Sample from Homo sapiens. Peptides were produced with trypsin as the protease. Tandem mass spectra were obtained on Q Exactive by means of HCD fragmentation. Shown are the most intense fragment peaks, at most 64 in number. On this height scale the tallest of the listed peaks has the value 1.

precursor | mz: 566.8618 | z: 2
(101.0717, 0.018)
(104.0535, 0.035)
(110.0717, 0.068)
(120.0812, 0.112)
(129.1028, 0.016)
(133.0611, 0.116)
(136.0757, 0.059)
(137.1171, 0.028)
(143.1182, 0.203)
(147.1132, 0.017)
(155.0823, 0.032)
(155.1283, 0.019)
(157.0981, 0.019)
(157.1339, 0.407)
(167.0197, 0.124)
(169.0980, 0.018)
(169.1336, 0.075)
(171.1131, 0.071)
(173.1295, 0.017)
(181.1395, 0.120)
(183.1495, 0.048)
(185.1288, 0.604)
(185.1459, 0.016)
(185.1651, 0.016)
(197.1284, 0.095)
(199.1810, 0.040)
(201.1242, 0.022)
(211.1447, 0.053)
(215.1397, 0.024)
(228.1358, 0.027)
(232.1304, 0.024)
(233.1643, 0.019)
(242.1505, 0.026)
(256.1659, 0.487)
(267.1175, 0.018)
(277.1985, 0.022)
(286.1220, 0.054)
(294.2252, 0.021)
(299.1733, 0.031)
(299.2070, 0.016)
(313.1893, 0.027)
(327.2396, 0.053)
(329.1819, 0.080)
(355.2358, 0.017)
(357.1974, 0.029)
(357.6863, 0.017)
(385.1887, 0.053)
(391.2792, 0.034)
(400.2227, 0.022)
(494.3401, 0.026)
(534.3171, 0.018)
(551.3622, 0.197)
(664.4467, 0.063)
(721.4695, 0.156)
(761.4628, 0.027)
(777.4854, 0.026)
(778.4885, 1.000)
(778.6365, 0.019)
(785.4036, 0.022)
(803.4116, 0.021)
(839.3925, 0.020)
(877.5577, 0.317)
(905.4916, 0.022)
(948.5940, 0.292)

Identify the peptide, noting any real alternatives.
ALAVGGLGSIIR(+6.02)
Certainty: 99%

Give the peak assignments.
y8	778.4885
b2	185.1288
b3	256.1659
a2	157.1339
y9	877.5577
y10	948.5940
AV-CO internal	143.1182
y5	551.3622
y7	721.4695
y1	181.1395
AV internal	171.1131
y6	664.4467
a4	327.2396
y8-NH3	761.4628
AVG internal	228.1358
y4	494.3401
SI internal	201.1242
y2-NH3	277.1985
y2	294.2252
VG internal	157.0981
b4	355.2358
SI-CO internal	173.1295
VG-CO internal	129.1028

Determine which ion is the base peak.
Peak at m/z 778.4885, assigned y8: the last 8 residues (GGLGSIIR), charge 1+.